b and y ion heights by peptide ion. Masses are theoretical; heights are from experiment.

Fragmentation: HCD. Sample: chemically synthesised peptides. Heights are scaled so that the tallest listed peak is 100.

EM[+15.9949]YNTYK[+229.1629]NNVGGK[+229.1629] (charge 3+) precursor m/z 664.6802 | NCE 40
277.0853 / 15% (b2), 376.2757 / 17% (y1)
433.2972 / 20% (y2), 490.3187 / 100% (y3)
587.8691 / 15% (y7^2), 589.3871 / 29% (y4)
669.4007 / 11% (y8^2), 703.4300 / 17% (y5)
719.9246 / 9% (y9^2), 776.9460 / 9% (y10^2)
817.4730 / 14% (y6), 858.4777 / 5% (y11^2)

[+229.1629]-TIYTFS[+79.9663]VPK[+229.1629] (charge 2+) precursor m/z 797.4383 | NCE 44
331.2179 / 71% (b1), 376.2757 / 26% (y1)
444.3019 / 43% (b2), 473.3285 / 100% (y2)
572.3969 / 5% (y3), 607.3653 / 28% (b3)
708.4130 / 15% (b4), 855.4814 / 4% (b5)

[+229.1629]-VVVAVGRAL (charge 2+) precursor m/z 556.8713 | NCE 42
132.1019 / 15% (y1), 203.1390 / 21% (y2)
329.2386 / 89% (b1), 343.2214 / 4% (y7^2)
359.2401 / 6% (y3), 416.2616 / 12% (y4)
428.3070 / 63% (b2), 455.8054 / 38% (b7^2)
491.3240 / 4% (b8^2), 515.3300 / 9% (y5)
527.3754 / 69% (b3), 586.3671 / 22% (y6)
598.4125 / 100% (b4), 685.4355 / 28% (y7)
697.4810 / 23% (b5), 754.5024 / 13% (b6)
784.5040 / 47% (y8)